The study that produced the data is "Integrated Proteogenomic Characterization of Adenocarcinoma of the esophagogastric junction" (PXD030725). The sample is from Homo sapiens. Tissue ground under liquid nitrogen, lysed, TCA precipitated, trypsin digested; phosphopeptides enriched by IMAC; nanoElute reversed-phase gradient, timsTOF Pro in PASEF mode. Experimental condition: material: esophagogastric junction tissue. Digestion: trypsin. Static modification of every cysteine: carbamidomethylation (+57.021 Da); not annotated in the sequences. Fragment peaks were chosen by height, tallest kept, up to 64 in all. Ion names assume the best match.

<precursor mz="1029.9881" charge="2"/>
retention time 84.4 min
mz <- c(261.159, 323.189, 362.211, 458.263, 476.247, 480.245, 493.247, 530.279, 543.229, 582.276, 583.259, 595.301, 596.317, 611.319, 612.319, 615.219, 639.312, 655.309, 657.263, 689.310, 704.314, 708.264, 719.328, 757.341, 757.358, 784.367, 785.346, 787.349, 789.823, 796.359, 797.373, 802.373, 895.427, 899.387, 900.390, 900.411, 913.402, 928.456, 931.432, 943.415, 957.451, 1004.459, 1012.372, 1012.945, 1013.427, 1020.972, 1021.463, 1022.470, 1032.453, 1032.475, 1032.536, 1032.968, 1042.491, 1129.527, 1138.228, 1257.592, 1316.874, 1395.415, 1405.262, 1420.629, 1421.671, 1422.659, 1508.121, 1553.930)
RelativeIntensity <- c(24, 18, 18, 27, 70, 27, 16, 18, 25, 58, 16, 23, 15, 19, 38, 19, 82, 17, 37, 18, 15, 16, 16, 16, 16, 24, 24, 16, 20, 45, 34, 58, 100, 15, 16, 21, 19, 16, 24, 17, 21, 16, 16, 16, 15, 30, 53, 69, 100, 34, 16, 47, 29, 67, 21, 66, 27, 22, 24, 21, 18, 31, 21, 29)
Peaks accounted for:
* 582.276 = y4
* 796.359 = y6
* 895.427 = y7
* 1042.491 = y8
* 1129.527 = y9
* 1257.592 = y10
* 1420.629 = y11
* 261.159 = b2
* 362.211 = b3
* 476.247 = b4
* 639.312 = b5
* 802.373 = b6
* 784.367 = b6-H2O
* 785.346 = b6-NH3
* 913.402 = b7-NH3
* 611.319 = a5
* 1020.972 = parent-H2O^2+
* 1021.463 = parent-NH3^2+
Potential peptides:
  FLTNYYQSFVDVMEFR (99%)
Mods: none
Chemical formula: C97H135N21O27S
Precursor error: +2.9 ppm
Taxon: Homo sapiens
Order taken from the database: F1-L2, D11-V12, M13-R16